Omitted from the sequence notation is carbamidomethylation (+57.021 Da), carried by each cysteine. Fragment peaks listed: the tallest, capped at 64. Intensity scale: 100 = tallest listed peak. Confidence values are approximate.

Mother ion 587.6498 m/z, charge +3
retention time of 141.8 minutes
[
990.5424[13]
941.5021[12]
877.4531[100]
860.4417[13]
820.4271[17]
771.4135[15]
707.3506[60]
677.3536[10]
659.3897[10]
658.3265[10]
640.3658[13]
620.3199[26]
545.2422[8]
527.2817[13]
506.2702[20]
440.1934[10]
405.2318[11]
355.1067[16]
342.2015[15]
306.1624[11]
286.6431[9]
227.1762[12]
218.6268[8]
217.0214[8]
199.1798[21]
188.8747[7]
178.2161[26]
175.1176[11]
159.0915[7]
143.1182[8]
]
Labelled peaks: 175.1176: y1 | 306.1624: y2 | 405.2318: y3 | 506.2702: y4 | 620.3199: y5 | 707.3506: y6 | 820.4271: y7 | 877.4531: y8 | 990.5424: y9 | 227.1762: b2 | 342.2015: b3 | 640.3658: b6 | 771.4135: b7 | 941.5021: b9 | 860.4417: y8-NH3 | 199.1798: a2
Rank 1: ILDIANMLGLSNTVMR
Conf.: 99%
Modifications: none | Precursor error: -2.8 ppm | Share of listed intensity explained: 71% | Backbone bonds with an ion: 12 of 15 | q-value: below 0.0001 | Order not shown by the fragments: I4-N6

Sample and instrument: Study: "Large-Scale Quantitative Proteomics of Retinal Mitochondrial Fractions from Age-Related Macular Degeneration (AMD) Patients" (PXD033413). The sample is from Homo sapiens. Sample details: material: retinal pigment epithelium, organelle-enriched fraction; clinical group: no AMD (Minnesota Grading System stage 1). Proteolysis: trypsin. The mass spectrometer was Orbitrap Fusion Lumos.